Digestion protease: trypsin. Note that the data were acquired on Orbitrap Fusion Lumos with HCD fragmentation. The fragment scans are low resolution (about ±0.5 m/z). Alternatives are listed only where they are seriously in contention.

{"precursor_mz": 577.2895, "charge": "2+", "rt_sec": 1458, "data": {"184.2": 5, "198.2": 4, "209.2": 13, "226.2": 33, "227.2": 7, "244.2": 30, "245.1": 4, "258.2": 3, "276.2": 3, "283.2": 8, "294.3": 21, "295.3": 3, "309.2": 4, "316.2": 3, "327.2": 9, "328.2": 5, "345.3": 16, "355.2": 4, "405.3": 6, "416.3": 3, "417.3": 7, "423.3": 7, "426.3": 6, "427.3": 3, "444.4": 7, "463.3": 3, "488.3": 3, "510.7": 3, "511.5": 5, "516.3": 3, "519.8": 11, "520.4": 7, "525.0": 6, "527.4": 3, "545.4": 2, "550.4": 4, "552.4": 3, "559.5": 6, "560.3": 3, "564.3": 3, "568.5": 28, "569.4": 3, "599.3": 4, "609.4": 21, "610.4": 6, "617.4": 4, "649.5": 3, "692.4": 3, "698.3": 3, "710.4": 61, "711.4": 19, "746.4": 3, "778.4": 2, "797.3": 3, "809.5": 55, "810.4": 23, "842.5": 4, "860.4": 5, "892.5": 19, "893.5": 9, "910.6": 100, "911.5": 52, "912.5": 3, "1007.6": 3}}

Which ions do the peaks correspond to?
294.3  y2 +FK
423.3  y3 +E
552.4  y4 +E
609.4  y5 +G
710.4  y6 +T
809.5  y7 +V
910.6  y8 +T
519.8  y9 2+ +K
244.2  b2 +DK
345.3  b3 +T
444.4  b4 +V
545.4  b5 +T
860.4  b8 +GEE
1007.6  b9 +F
276.2  y2-H2O
692.4  y6-H2O
892.5  y8-H2O
226.2  b2-H2O
327.2  b3-H2O
426.3  b4-H2O
527.4  b5-H2O
842.5  b8-H2O
416.3  a4
568.5  parent-H2O 2+
610.4  y5 M+1
711.4  y6 M+1
810.4  y7 M+1
911.5  y8 M+1

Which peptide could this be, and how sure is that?
DKTVTGEEFK (0.99)

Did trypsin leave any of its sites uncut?
1, after K2.

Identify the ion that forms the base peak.
mz=910.6; ion=y8; description=the last 8 residues (TVTGEEFK), charge 1+

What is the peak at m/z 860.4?
Ion b8 is the peak at m/z 860.4: the first 8 residues (DKTVTGEE), charge 1+.